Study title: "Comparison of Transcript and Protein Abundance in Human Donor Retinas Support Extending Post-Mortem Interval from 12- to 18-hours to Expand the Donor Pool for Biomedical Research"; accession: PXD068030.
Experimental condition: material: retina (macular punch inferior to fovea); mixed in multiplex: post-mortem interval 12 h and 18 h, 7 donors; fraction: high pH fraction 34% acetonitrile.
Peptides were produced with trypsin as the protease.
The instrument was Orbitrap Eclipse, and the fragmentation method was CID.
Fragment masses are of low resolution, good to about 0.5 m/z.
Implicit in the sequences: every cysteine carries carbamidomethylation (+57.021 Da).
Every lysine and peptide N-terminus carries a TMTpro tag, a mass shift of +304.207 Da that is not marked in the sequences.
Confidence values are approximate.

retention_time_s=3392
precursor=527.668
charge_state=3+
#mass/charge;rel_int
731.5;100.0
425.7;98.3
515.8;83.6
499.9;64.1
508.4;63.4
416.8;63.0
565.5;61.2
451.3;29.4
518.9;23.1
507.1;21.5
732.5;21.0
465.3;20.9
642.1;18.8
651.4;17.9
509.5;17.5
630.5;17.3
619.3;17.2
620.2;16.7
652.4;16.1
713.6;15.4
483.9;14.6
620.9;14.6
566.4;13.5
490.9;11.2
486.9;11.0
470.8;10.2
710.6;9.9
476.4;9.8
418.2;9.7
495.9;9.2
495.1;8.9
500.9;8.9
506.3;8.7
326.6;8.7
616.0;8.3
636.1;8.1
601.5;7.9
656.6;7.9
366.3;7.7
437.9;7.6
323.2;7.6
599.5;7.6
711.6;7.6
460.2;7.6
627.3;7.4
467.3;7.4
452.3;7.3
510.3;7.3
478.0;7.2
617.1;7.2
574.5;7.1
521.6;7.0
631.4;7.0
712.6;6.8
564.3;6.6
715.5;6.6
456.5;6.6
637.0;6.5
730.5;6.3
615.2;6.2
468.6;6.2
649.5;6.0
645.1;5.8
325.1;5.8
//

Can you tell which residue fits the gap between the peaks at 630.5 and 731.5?
The difference is 101.0, which corresponds to threonine (T), residue mass 101.0.

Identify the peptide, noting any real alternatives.
* LLVTPTSGGK | 0.99

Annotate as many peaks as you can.
y1+ 451.3, y2+ 508.4, y3+ 565.5, y4+ 652.4, y6++ 425.7, y7++ 476.4, b3+ 630.5, b4+ 731.5, b6++ 465.3, b7-H2O++ 499.9, y1+ iso1 452.3, y2+ iso1 509.5, y3+ iso1 566.4, b3+ iso1 631.4, b4+ iso1 732.5

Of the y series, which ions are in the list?
y1, y2, y3, y4, y6 and y7.

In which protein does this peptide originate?
Collagen alpha-1(XIV) chain (COL14A1, Q05707), residues 62 to 71.

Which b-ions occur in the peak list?
b3, b4 and b6.